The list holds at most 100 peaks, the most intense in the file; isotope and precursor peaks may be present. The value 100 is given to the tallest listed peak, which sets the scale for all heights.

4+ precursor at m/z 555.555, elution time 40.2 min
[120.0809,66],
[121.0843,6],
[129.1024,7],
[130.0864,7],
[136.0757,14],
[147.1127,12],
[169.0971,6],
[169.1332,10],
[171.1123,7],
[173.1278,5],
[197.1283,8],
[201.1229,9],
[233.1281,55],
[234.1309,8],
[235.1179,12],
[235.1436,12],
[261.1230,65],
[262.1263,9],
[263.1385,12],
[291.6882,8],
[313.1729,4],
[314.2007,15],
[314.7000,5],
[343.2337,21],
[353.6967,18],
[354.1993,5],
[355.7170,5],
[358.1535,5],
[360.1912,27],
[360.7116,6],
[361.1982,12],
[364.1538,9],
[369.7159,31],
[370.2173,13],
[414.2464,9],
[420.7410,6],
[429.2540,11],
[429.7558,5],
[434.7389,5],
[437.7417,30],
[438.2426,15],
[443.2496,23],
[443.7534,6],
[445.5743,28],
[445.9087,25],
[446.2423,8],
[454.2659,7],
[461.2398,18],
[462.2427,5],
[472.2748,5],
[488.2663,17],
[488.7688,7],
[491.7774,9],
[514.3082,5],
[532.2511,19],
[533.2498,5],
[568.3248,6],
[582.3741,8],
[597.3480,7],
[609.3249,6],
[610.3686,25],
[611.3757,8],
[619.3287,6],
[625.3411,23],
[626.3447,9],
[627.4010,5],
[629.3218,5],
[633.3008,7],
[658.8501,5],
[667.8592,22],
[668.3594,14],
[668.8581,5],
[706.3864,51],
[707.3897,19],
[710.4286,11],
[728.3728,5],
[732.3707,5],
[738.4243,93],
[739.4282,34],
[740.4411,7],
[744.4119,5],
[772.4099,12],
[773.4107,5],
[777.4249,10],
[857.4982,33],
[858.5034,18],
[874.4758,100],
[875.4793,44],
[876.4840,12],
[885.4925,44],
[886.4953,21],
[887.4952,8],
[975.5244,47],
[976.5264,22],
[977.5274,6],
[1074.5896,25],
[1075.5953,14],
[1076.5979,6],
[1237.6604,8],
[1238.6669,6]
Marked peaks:
- 147.1127: y1+
- 343.2337: y3+
- 472.2748: y4+
- 706.3864: y6+
- 353.6967: y6++
- 777.4249: y7+
- 874.4758: y8+
- 437.7417: y8++
- 975.5244: y9+
- 488.2663: y9++
- 1074.5896: y10+
- 1237.6604: y11+
- 619.3287: y11++
- 667.8592: y12++
- 445.5743: y12+++
- 171.1123: b2+
- 414.2464: b4+
- 610.3686: b6+
- 738.4243: b7+
- 369.7159: b7++
- 885.4925: b8+
- 443.2496: b8++
- 491.7774: b9++
- 129.1024: y1-H2O+
- 130.0864: y1-NH3+
- 454.2659: y4-H2O+
- 658.8501: y12-H2O++
- 360.7116: b7-H2O++
- 434.7389: b8-NH3++
- 582.3741: a6+
- 710.4286: a7+
- 857.4982: a8+
- 169.0971: PA internal
- 169.1332: PV-CO internal
- 173.1278: VT-CO internal
- 197.1283: PV internal
- 201.1229: VT internal
- 233.1281: PY-CO internal
- 235.1179: PH internal
- 235.1436: YV-CO internal
- 261.1230: PY internal
- 263.1385: YV internal
- 360.1912: PYV internal
- 461.2398: PYVT internal
- 532.2511: PAPHE internal
- 732.3707: PVQFPY internal
- 120.0809: imm. F
- 136.0757: imm. Y
- 121.0843: imm. F iso1
- 234.1309: PY-CO internal iso1
- 262.1263: PY internal iso1
- 354.1993: y6++ iso1
- 361.1982: PYV internal iso1
- 370.2173: b7++ iso1
- 438.2426: y8++ iso1
- 443.7534: b8++ iso1
- 445.9087: y12+++ iso1
- 446.2423: y12+++ iso2
- 462.2427: PYVT internal iso1
- 488.7688: y9++ iso1
- 533.2498: PAPHE internal iso1
- 611.3757: b6+ iso1
- 668.3594: y12++ iso1
- 668.8581: y12++ iso2
- 707.3897: y6+ iso1
- 739.4282: b7+ iso1
- 858.5034: a8+ iso1
- 875.4793: y8+ iso1
- 876.4840: y8+ iso2
- 886.4953: b8+ iso1
- 887.4952: b8+ iso2
- 976.5264: y9+ iso1
- 977.5274: y9+ iso2
- 1075.5953: y10+ iso1
- 1076.5979: y10+ iso2
- 1238.6669: y11+ iso1
Shortlist: {"LGSRPVQFPYVTPAPHEPVK": "firm"}
Formula: C104H159N27O27; Monoisotopic mass: 2218.1899 Da; Share of listed intensity explained: 89%; Source protein: E3 ubiquitin-protein ligase MGRN1 (MGRN1, O60291); Position in protein: 63-82; Precursor neutral mass: 2218.191 Da; Order taken from the database: L1-G2, S3-R4, P5-V6, P15-H16, P18-V19

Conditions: The material is from Homo sapiens. Fragmentation | HCD.